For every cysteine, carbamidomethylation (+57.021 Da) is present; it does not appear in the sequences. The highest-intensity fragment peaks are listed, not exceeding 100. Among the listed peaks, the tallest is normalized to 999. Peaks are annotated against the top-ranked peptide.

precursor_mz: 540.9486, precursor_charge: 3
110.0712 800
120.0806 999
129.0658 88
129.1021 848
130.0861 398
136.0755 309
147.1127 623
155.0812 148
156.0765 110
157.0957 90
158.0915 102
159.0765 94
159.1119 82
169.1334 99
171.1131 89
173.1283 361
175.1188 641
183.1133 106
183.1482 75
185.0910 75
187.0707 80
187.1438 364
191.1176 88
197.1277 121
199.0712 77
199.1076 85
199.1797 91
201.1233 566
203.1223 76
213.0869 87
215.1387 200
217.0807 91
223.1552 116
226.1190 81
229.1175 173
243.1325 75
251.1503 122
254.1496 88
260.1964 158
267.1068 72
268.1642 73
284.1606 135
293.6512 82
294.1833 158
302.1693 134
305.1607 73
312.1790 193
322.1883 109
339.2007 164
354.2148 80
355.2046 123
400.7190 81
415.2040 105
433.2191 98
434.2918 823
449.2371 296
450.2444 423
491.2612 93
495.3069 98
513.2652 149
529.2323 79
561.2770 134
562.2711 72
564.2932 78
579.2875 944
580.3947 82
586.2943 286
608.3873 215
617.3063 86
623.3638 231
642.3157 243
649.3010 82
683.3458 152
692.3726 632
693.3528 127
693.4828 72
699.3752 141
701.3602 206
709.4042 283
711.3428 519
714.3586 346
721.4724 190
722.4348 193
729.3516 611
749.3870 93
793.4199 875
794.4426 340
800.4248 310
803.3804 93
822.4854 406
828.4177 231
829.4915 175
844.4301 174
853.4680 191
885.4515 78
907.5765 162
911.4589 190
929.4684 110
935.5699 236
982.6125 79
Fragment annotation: 175.1188: y_1, 322.1883: y_2, 450.2444: y_3, 579.2875: y_4, 692.3726: y_5, 793.4199: y_6, 171.1131: b_2, 642.3157: b_6, 729.3516: b_7, 828.4177: b_8, 929.4684: b_9, 586.2943: b_11++, 158.0915: y_1-NH3, 305.1607: y_2-NH3, 433.2191: y_3-NH3, 561.2770: y_4-H2O, 711.3428: b_7-H2O, 911.4589: b_9-H2O, 513.2652: b_10-NH3++, 701.3602: a_7, 800.4248: a_8, 120.0806: F immonium
Peptide call: LGRGEESVTLEQFR, probability 0.99
Elemental formula: C69H113N21O24; Precursor error: -1.7 ppm; Matched intensity: 36%; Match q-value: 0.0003; Source protein: Zinc finger ZZ-type and EF-hand domain-containing protein 1 (Zzef1, Q5SSH7); Position in protein: 88-101; Precursor neutral mass: 1619.824 Da

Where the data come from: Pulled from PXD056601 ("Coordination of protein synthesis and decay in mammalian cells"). Biological source: Mus musculus. FASP digestion (TCEP reduction, iodoacetamide alkylation, trypsin/LysC), C18 StageTip desalting; nanoLC on 50 cm C18 column, 150 min gradient, Orbitrap Exploris 480, data-dependent HCD acquisition, label-free quantification. Digestion protease: trypsin. Fragment spectra were generated by HCD and measured on Orbitrap Exploris 480.